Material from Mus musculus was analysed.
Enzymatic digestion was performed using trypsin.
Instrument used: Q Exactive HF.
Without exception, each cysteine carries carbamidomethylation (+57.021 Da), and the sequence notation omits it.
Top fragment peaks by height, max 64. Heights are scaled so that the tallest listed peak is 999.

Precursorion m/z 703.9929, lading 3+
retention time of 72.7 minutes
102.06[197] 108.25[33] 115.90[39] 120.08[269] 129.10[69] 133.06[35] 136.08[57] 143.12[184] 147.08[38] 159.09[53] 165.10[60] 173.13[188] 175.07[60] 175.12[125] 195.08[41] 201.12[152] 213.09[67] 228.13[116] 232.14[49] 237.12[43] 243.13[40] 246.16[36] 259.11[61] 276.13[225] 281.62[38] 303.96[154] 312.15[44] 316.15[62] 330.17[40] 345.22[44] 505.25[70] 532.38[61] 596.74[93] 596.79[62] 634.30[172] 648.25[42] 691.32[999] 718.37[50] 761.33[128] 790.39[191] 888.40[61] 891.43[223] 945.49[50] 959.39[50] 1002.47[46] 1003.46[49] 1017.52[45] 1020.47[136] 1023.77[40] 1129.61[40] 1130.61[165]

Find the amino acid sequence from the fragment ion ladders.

Converting the precursor at m/z 703.9929 (3+) to neutral mass gives 2108.957 Da.

y-ion ladder, read starting at the C-terminus, from H2O plus a proton (19.018):
y1 175.12: +156.10 = R
y2 232.14: +57.02 = G
y3 345.22: +113.08 = L/I
y4 505.25: +160.03 = C(+57.02)
y5 634.30: +129.05 = E
y6 691.32: +57.02 = G
y7 790.39: +99.07 = V
y8 891.43: +101.04 = T
y9 1020.47: +129.04 = E
Intact peptide (MH+) less the final y ion: 1089.49 = a gap of unknown composition

For the b series, read from the N-terminus and start from a proton (1.007):
b2 175.07: +174.06 = possibly S + S
b? 648.25: +473.18 = a gap of unknown composition
b? 761.33: +113.08 = L/I

From b 761.33, y 1020.47 and the neutral mass: 329.17 = a gap of unknown composition

Sequence with mass gaps: {174.06}{473.18}L{329.17}ETVGECLGR. Each L may be isoleucine.

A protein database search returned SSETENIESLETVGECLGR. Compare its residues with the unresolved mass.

Gap 174.06 -> SS (174.064)
Gap 473.18 -> ETEN (473.176)
Gap 329.17 -> ESL (329.159)
The whole peptide comes to 2108.953 Da, against 2108.957 measured.

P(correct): 0.99
Annotation:
* 102.06 = imm(E)
* 147.08 = a2
* 173.13 = SL-CO internal
* 175.07 = b2
* 175.12 = y1
* 201.12 = SL internal
* 228.13 = NI internal
* 232.14 = y2
* 243.13 = IE internal
* 312.15 = IES-H2O internal
* 330.17 = IES internal
* 345.22 = y3
* 505.25 = y4
* 634.30 = y5
* 648.25 = b6
* 691.32 = y6
* 761.33 = b7
* 790.39 = y7
* 891.43 = y8
* 959.39 = b9-H2O
* 1002.47 = y9-H2O
* 1003.46 = y9-NH3
* 1020.47 = y9